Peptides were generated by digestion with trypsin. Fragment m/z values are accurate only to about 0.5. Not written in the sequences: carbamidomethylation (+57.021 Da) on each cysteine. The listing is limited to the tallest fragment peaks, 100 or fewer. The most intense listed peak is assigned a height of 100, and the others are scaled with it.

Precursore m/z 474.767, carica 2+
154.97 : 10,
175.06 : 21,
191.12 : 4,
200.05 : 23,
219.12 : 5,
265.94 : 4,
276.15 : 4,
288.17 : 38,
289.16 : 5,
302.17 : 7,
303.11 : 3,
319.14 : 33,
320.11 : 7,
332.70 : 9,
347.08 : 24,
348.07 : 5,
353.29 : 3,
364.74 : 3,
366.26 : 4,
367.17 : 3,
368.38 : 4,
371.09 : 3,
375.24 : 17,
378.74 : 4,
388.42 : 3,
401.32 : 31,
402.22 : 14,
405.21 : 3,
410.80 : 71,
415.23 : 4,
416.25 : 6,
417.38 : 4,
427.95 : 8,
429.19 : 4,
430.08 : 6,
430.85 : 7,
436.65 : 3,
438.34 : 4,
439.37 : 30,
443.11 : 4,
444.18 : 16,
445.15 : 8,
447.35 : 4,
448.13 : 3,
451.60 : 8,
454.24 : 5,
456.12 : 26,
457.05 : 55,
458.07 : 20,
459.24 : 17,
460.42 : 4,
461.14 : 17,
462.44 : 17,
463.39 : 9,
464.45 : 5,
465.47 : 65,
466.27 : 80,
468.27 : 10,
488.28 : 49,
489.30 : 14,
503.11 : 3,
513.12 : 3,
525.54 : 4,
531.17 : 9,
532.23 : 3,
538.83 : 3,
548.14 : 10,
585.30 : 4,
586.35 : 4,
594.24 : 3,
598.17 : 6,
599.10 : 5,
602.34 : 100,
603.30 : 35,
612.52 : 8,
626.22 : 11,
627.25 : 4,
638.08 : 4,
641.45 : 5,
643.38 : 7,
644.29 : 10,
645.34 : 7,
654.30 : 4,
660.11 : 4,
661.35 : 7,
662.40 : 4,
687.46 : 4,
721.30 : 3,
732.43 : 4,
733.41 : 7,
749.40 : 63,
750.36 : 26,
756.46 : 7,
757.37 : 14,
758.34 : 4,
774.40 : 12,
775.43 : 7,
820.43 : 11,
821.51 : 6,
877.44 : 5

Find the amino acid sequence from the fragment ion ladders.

The neutral mass is 947.519 Da for the 2+ precursor at m/z 474.767.

y ladder from the C-terminus, baseline water + proton = 19.018:
y1 175.06: +156.04 = R
y2 288.17: +113.11 = L/I
y3 401.32: +113.15 = L/I
y4 488.28: +86.96 = S
y5 602.34: +114.06 = N
y6 749.40: +147.06 = F
y7 820.43: +71.03 = A
y8 877.44: +57.01 = G
Last y -> MH+ (whole peptide): 71.09 = A

The b series is read from the N-terminus and starts from a proton (1.007):
b? 200.05: +199.04 = a gap, perhaps A + K/Q
b? 347.08: +147.03 = F
b? 461.14: +114.06 = N
b? 548.14: +87.00 = S
b? 661.35: +113.21 = L/I
b? 774.40: +113.05 = L/I
Difference between MH+ less water and the last b ion: 156.12 = R

Peptide: AGAFNSLLR | calculated mass: 947.519 Da. The steps do not tell L from I, so the letters chosen there are not shown by the ladders.

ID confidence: confident
Assignments: 602.34 y5; 410.80 y7++; 465.47 precursor-H2O++; 749.40 y6; 488.28 y4; 288.17 y2; 603.30 y5 isotope; 401.32 y3; 439.37 y8++; 750.36 y6 isotope; 347.08 b4; 200.05 b3; 175.06 y1; 375.24 y6++; 461.14 b5; 444.18 b5-NH3; 757.37 b8-NH3; 489.30 y4 isotope; 774.40 b8; 820.43 y7; 644.29 b7-NH3; 548.14 b6; 531.17 b6-NH3; 661.35 b7; 775.43 b8 isotope; 643.38 b7-H2O; 756.46 b8-H2O; 821.51 y7 isotope; 877.44 y8; 585.30 y5-NH3; 758.34 b8-NH3 isotope; 532.23 b6-NH3 isotope